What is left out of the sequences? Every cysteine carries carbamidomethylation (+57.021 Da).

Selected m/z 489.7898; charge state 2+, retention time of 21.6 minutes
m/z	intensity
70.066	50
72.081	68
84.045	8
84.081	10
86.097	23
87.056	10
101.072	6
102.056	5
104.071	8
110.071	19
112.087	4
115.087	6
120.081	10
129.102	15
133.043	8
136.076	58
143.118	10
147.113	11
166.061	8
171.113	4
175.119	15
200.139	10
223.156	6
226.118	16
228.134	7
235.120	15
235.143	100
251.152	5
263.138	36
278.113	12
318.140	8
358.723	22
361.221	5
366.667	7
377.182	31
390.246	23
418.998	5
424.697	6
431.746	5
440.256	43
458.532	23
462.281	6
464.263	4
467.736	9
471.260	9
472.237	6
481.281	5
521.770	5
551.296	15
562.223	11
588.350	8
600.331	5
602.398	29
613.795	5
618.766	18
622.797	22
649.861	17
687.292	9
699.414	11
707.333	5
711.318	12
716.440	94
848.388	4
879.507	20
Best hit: VYNLVSRK (probable)
Precursor mass error: -0.8 ppm; Matched intensity: 60%; From protein: Zinc finger protein 106 (ZNF106, Q9H2Y7); Location: 1555-1562; Taxon: Homo sapiens; Observed mass: 977.565 Da; Order taken from the database: L4-V5, S6-R7
Peak annotations: {"y(1)+": 147.113, "y(3)+": 390.246, "y(5)+": 602.398, "y(6)+": 716.440, "y(6)++": 358.723, "y(7)+": 879.507, "y(7)++": 440.256, "b(2)+": 263.138, "b(3)+": 377.182, "y(1)-H2O+": 129.102, "y(6)-NH3+": 699.414, "y(7)-NH3++": 431.746, "a(2)+": 235.143, "p-NH3++": 481.281, "int(NL-CO)": 200.139, "int(NL)": 228.134, "int(YN)": 278.113, "imm. V": 72.081, "imm. K-NH3": 84.081, "imm. L/I": 86.097, "imm. N": 87.056, "imm. R-NH3": 112.087, "imm. Y": 136.076}

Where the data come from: Taxonomy: Homo sapiens. Experimental condition: strain: U2OS; treatment: untreated; time: 0 h; extract: His10-SUMO-2 conjugate purification (denaturing). Digestion was done with trypsin. Precursor fragmentation: HCD.